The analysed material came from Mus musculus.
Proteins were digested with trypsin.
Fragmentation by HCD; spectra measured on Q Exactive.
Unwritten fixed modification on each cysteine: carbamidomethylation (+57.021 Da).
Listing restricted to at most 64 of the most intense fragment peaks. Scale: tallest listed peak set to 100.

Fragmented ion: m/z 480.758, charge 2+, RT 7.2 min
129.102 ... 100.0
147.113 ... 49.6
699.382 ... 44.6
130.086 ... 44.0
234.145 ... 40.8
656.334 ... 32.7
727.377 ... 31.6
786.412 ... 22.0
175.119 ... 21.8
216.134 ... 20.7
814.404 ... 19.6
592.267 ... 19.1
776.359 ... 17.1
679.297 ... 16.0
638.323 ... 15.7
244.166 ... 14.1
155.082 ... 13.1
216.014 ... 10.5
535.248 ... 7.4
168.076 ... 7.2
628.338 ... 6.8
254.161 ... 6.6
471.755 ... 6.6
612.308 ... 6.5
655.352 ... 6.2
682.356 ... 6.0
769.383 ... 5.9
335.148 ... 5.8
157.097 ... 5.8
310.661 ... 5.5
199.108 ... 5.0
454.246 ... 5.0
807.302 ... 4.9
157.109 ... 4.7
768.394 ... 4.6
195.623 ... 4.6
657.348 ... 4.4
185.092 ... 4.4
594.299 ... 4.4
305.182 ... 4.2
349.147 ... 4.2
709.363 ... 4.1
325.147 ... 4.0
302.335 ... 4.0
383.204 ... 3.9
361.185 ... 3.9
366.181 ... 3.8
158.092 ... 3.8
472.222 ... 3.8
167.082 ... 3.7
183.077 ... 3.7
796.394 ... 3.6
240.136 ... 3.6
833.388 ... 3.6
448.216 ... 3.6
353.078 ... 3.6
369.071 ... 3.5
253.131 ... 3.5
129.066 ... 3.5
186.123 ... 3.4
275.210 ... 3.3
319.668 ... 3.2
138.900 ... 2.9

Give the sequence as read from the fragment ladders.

Converting the precursor at m/z 480.758 (2+) to neutral mass gives 959.501 Da.

From the C-terminus, the y series, with water plus one proton (19.018) as its origin:
y1 147.113: +128.095 = K
y2 234.145: +87.032 = S
y3 305.182: +71.037 = A
Gap between the last y ion and the whole peptide (MH+): 655.33 = a gap, left open

b ions: N-terminus first, starting mass one proton (1.007):
b2 254.161: +253.154 = a gap consistent with P + R
b3 383.204: +129.043 = E
b4 454.246: +71.042 = A
b6 656.334: +202.088 = a gap consistent with A + M, or T + T
b7 727.377: +71.043 = A
b8 814.404: +87.027 = S
The whole peptide (MH+ - H2O) lies 128.09 above the last b ion, matching K

These singly charged ions give only part of the sequence: [253.154 Da]EA[202.088 Da]ASK.

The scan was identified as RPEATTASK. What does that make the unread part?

Gap 253.154 -> RP (253.154)
Gap 202.088 -> TT (202.095)
The whole peptide comes to 959.504 Da, against 959.501 measured.

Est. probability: 0.99
Peak assignments: y1 147.113; y2 234.145; y3 305.182; b2 254.161; b3 383.204; b4 454.246; b6 656.334; b7 727.377; b8 814.404; y1-H2O 129.102; y1-NH3 130.086; y2-H2O 216.134; b3-NH3 366.181; b6-H2O 638.323; b6-H2O^2 319.668; b7-H2O 709.363; b8-H2O 796.394; a6 628.338; a7 699.382; a8 786.412; prec-H2O^2 471.755